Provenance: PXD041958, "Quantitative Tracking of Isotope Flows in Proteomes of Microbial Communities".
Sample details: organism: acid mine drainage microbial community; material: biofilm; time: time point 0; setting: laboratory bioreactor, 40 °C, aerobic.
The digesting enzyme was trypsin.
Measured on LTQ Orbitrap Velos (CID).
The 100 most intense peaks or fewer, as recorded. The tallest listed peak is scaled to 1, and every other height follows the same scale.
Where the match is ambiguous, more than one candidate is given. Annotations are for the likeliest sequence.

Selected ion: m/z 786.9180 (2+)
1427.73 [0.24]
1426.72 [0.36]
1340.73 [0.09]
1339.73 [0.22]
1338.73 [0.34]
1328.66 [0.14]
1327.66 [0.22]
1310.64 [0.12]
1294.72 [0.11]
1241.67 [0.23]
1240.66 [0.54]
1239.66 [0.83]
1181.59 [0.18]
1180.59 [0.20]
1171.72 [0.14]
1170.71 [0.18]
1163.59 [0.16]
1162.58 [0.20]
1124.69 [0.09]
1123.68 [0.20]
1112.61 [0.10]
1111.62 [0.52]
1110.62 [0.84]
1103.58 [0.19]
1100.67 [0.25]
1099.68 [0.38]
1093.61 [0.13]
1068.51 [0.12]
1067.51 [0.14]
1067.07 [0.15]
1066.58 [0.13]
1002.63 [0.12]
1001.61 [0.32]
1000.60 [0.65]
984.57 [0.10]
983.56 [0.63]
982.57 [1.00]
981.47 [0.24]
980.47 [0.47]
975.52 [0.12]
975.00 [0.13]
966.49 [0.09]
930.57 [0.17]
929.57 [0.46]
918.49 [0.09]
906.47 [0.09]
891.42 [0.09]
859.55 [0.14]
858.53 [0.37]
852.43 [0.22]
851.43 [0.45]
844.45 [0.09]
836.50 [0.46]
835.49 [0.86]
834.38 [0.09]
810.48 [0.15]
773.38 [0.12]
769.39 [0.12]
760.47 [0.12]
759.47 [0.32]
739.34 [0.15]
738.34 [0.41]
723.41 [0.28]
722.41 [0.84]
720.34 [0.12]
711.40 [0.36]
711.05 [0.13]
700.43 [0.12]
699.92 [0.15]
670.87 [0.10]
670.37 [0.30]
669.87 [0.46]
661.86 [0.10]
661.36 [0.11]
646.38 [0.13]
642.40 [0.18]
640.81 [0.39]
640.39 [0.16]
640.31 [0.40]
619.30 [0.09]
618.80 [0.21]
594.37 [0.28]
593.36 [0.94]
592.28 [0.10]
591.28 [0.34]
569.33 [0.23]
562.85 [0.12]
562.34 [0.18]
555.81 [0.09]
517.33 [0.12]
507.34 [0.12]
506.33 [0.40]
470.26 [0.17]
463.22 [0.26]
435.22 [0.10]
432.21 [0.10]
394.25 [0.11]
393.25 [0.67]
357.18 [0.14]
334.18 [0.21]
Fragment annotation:
y3 +FVK 393.25
y4 +L 506.33
y5 +S 593.36
y6 +E 722.41
y7 +L 835.49
y8 +F 982.57
y9 +Q 1110.62
y9 2+ 555.81
y10 +E 1239.66
y11 +V 1338.73
y11 2+ 669.87
b3 +YAV 334.18
b4 +E 463.22
b5 +Q 591.28
b6 +F 738.34
b7 +L 851.43
b8 +E 980.47
b9 +S 1067.51
b10 +L 1180.59
b11 +F 1327.66
b12 +V 1426.72
y11-NH3 2+ 661.36
b6-H2O 720.34
b10-H2O 1162.58
b11-NH3 1310.64
a4 435.22
internal-VEQ 357.18
y3 isotope 394.25
y4 isotope 507.34
b5 isotope 592.28
y5 isotope 594.37
y11-NH3 2+ isotope 661.86
y11 2+ isotope 670.37
y11 2+ 2nd isotope 670.87
y6 isotope 723.41
y7 isotope 836.50
b7 isotope 852.43
b8 isotope 981.47
y8 isotope 983.56
y8 2nd isotope 984.57
b9 isotope 1068.51
y9 isotope 1111.62
b10-H2O isotope 1163.59
b10 isotope 1181.59
y10 isotope 1240.66
y10 2nd isotope 1241.67
b11 isotope 1328.66
y11 isotope 1339.73
y11 2nd isotope 1340.73
b12 isotope 1427.73
Best match: YAVEQFLESLFVK, probability 0.99
PTMs: none
Chemical formula: C76H113N15O21
Precursor error: -1.3 ppm
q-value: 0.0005
Neutral mass: 1571.821 Da